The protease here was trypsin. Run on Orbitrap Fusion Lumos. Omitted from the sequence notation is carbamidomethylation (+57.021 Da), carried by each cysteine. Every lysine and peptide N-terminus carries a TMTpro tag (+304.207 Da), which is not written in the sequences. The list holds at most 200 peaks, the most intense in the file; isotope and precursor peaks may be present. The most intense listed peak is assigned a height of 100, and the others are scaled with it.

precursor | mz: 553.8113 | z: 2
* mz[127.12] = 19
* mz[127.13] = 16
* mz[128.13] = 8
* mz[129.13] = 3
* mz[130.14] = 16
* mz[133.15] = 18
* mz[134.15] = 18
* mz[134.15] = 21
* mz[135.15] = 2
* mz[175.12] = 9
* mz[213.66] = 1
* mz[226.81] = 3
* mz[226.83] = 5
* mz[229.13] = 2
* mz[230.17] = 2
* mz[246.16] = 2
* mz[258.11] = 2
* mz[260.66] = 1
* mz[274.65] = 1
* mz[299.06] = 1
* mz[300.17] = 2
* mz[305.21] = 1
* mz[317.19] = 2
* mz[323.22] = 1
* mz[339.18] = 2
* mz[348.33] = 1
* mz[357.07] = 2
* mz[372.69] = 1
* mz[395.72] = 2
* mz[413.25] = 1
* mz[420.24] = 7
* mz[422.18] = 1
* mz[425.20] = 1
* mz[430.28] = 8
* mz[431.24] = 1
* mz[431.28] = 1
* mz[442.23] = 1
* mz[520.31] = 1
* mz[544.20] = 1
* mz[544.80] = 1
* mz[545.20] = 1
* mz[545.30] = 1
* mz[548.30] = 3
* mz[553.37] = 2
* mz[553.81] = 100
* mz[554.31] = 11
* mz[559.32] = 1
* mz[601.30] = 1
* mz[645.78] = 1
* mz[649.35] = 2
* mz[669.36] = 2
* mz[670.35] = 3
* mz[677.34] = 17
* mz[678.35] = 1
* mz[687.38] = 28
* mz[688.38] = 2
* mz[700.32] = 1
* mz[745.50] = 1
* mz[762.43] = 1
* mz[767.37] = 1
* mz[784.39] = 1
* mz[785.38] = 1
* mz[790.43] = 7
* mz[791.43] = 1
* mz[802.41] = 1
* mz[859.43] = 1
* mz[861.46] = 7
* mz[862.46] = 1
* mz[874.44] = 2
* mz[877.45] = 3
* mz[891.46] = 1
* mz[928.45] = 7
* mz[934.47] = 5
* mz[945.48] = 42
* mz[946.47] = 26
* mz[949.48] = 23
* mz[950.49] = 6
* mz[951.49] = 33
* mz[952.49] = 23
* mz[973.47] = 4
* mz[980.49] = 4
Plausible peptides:
- DQELAAR | 0.75
- DQEIAAR | 0.20
Labelled peaks (top candidate):
mz,ion
127.12,reporter ion
127.13,reporter ion
128.13,reporter ion
129.13,reporter ion
130.14,reporter ion
133.15,reporter ion
134.15,reporter ion
134.15,reporter ion
135.15,reporter ion
175.12,y1
229.13,y2-NH3
246.16,y2
258.11,QE internal
300.17,y3-NH3
305.21,whole tag
317.19,y3
413.25,y4-NH3
420.24,b1
430.28,y4
431.28,y4 13C
442.23,QELA internal
520.31,a2
544.80,prec-H2O++
545.30,prec-NH3++
548.30,b2
553.81,prec++
554.31,prec++ 13C
559.32,y5
649.35,a3
669.36,y6-H2O
670.35,y6-NH3
677.34,b3
678.35,b3 13C
687.38,y6
688.38,y6 13C
762.43,a4
790.43,b4
791.43,b4 13C
861.46,b5
862.46,b5 13C